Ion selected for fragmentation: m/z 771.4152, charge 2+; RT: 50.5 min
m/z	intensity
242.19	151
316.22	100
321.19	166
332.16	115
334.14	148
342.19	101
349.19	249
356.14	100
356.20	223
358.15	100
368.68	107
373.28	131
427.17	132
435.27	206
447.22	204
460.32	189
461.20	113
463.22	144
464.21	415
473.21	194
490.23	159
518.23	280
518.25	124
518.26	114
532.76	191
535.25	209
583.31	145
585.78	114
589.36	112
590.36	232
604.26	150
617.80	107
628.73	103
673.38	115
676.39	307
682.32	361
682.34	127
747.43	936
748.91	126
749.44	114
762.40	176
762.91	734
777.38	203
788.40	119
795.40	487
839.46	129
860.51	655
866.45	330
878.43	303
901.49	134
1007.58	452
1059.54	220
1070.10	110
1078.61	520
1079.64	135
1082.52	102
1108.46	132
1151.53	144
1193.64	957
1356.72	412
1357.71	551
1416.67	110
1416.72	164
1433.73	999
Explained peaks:
- 1193.64: y11
- 747.43: y7
- 762.91: parent-NH3++
- 860.51: y8
- 1357.71: y12 M+1
- 1078.61: y10
- 795.40: b6
- 1007.58: y9
- 464.21: b3
- 1356.72: y12
- 682.32: b5
- 866.45: b7
- 676.39: y6
- 518.23: b4-NH3
- 349.19: b2
- 535.25: b4
- 447.22: internal-DAFL
- 777.38: b6-H2O
- 532.76: b9-H2O++
- 460.32: y4
- 762.40: parent-H2O++
- 321.19: a2
- 242.19: y2-H2O
- 334.14: internal-DAF
- 1151.53: b10-H2O
- 373.28: y3
- 332.16: b2-NH3
- 589.36: y5
- 1082.52: b9
Suggested sequence: [Carbamidomethyl]-KYDAFLASESLIK [fairly confident]
Modifications: carbamidomethylation on the N-terminus | Error: +1.4 ppm | Share of listed intensity explained: 63% | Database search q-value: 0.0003 | Protein: Large ribosomal subunit protein uL1 (RPL10A, P62906) | Residues: 106-118 | Taxon: Homo sapiens | Order taken from the database: L11-K13

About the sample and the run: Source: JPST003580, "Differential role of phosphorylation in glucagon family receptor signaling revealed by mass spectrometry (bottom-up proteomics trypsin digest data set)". The sample was taken from Homo sapiens. Recorded for this sample: strain: FreeStyle 293-F; material: cells; treatment: vehicle (DMSO); time: 10 min. The proteins had been digested by trypsin.